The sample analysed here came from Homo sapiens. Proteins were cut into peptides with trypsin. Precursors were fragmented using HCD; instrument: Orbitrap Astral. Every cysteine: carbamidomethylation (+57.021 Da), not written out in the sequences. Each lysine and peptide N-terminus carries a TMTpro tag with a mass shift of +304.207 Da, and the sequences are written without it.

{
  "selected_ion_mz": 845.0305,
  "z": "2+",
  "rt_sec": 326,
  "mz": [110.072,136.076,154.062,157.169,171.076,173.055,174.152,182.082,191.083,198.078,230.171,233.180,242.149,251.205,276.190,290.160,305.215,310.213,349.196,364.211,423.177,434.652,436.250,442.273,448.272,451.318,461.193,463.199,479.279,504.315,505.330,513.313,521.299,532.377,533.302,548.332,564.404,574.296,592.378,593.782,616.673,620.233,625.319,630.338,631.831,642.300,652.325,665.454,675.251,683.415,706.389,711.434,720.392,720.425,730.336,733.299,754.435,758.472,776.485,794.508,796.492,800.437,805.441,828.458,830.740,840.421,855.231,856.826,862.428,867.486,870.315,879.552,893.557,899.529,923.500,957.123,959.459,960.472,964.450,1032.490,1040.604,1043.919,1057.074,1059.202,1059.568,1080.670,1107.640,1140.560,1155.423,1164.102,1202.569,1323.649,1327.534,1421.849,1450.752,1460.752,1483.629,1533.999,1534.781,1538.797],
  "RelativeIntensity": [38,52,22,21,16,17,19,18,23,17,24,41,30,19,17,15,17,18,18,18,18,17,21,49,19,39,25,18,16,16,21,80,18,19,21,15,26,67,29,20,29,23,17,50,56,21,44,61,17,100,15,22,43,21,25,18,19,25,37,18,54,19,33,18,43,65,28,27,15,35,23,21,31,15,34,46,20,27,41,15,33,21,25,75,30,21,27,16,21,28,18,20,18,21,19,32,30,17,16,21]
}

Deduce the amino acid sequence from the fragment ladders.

Charge 2+ and m/z 845.0305 put the neutral mass of the precursor at 1688.046 Da.

The y ladder begins at 19.018 (water plus a proton) and is read from the C-terminus:
y1 451.318: +432.300 = K(+304.21)
y2 564.404: +113.086 = L/I
y3 665.454: +101.050 = T
y4 794.508: +129.054 = E
y5 893.557: +99.049 = V
Beyond the last y ion, up to the whole peptide (MH+): 795.50 = unidentified residues

Stepping through the b ions from the N-terminus, beginning from a proton (1.007):
b1 442.273: +441.266 = H with the terminal +304.21
b2 513.313: +71.040 = A
b4 683.415: +170.102 = a gap consistent with A + V, or G + L/I
b5 796.492: +113.077 = L/I

Together the steps give HA<gap 170.102>LVETLK, with each open stretch written as its mass. Any L could be I.

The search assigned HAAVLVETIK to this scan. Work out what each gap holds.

Gap 170.102 -> AV (170.106)
Peptide mass: 1688.048 Da (calculated).

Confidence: 0.99
Peak assignments:
ion	m/z
b4	683.415
b2	513.313
y3	665.454
b5	796.492
b1	442.273
y1	451.318
H immonium	110.072
y4-H2O	776.485
y5	893.557
int(AAV)	242.149
b8-H2O	1107.640
y2	564.404
y4	794.508
tag ion	305.215